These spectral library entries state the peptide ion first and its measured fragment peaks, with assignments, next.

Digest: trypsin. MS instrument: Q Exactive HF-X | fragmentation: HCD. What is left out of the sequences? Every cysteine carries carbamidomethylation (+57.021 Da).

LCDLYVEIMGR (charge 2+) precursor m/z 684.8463
102.0567	8	immonium E
116.0724	7	?
120.0829	9	?
129.0679	15	?
129.1044	6	?
131.1200	18	?
136.0775	5	immonium Y
147.1149	4	?
166.0891	5	?
185.1673	5	?
187.0741	5	?
199.1833	4	?
204.1372	8	?
213.1630	6	?
226.1579	6	?
228.1369	5	?
232.1431	5	y2
243.1375	13	?
246.1299	7	a2
257.0992	7	?
258.1121	57	?
263.1444	4	?
270.1846	4	?
274.1259	16	b2
275.1743	4	?
276.0691	11	?
298.1452	6	?
300.1599	15	?
300.9546	5	?
312.1600	8	?
323.1392	5	?
325.1916	5	?
332.1974	23	?
343.2027	15	?
357.1818	8	?
363.1859	7	y3
371.1974	46	?
389.1542	38	b3
399.2320	5	?
424.2625	4	?
425.2454	11	?
442.2729	13	?
447.2255	27	?
470.2696	10	?
474.2465	5	a4
476.2727	9	y4
502.2405	6	b4
527.2915	7	?
541.3030	5	?
560.3128	7	?
605.3178	19	y5
617.3340	50	?
640.3761	8	?
704.3857	29	y6
730.4201	36	?
843.5077	12	?
867.4517	34	y7
900.5277	100	?
933.5350	6	?
980.5392	11	y8
999.5974	34	?
1095.5649	35	y9
1112.6788	7	?
1255.5929	4	y10
P(correct): 99%

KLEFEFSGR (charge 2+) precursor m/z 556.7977
101.1091	7	a1
102.0568	4	immonium E
110.0733	5	?
120.0827	14	immonium F
129.1042	100	?
130.0883	3	?
136.0778	21	?
143.1198	7	?
147.0786	6	?
147.1148	6	?
157.1358	28	?
158.0951	4	y1-NH3
171.1155	4	?
173.1310	7	?
175.1215	10	y1
185.1312	14	?
185.1678	3	?
197.1677	14	?
201.1257	7	?
203.1060	3	?
210.0284	4	?
213.1270	4	?
215.1420	5	?
224.1793	6	b2-H2O
225.1624	7	b2-NH3
232.1440	3	y2
242.1537	9	?
242.1898	11	b2
243.1381	6	?
244.1327	83	?
245.0806	4	?
267.1413	3	?
270.1489	5	?
279.1013	4	?
289.1663	12	?
319.1769	6	y3
341.1876	3	?
353.2227	6	b3-H2O
355.2394	3	?
357.2190	7	?
371.2349	9	b3
466.2473	16	y4
547.7950	4	precursor-H2O²⁺
548.2853	16	precursor-NH3²⁺
552.2660	4	?
595.2916	14	y5
638.2980	8	?
639.3014	15	?
640.3029	15	?
647.3526	4	b5
662.3414	3	?
742.3615	40	y6
752.3834	3	?
753.3911	6	?
762.3890	6	?
798.4606	4	?
839.4201	3	?
840.4227	7	?
853.3981	8	y7-H2O
871.4066	77	y7
926.4515	10	?
927.4554	25	?
984.4922	55	y8
994.4724	5	?
P(correct): 99%